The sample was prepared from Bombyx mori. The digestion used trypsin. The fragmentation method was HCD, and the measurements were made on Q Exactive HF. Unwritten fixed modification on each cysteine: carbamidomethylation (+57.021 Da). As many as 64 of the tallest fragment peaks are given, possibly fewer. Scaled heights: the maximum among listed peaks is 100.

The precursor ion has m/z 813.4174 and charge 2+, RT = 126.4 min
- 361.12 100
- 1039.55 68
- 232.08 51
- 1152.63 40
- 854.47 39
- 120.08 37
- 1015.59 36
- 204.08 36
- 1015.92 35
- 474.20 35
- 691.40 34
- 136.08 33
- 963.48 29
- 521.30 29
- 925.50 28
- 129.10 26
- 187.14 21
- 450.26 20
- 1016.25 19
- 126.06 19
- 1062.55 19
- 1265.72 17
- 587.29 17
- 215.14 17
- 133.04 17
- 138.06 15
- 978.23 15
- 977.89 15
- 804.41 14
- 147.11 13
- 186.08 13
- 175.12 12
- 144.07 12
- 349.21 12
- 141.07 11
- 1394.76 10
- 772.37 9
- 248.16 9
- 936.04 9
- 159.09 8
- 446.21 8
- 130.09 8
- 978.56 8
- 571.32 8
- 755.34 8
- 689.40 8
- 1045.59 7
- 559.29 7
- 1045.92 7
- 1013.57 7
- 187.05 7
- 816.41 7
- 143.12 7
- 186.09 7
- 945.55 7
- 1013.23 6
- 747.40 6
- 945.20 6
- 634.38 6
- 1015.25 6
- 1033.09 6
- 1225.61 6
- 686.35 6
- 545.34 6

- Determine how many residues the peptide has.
  The peptide is 15 residues long.

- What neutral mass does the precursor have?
  In daltons, 1624.820, from (m/z − 1.00728) × 2.

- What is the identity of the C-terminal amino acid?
  K = lysine.

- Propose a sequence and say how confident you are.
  {"CAELLNAYGIATTTK": "99%"}

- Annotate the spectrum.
  147.11 y1+
248.16 y2+
349.21 y3+
450.26 y4+
521.30 y5+
634.38 y6+
691.40 y7+
854.47 y8+
925.50 y9+
1039.55 y10+
1152.63 y11+
1265.72 y12+
1394.76 y13+
232.08 b2+
361.12 b3+
474.20 b4+
587.29 b5+
772.37 b7+
129.10 y1-H2O+
130.09 y1-NH3+
755.34 b7-NH3+
133.04 a1+
204.08 a2+
446.21 a4+
559.29 a5+
804.41 parent-H2O++
186.09 int NA
136.08 imm. Y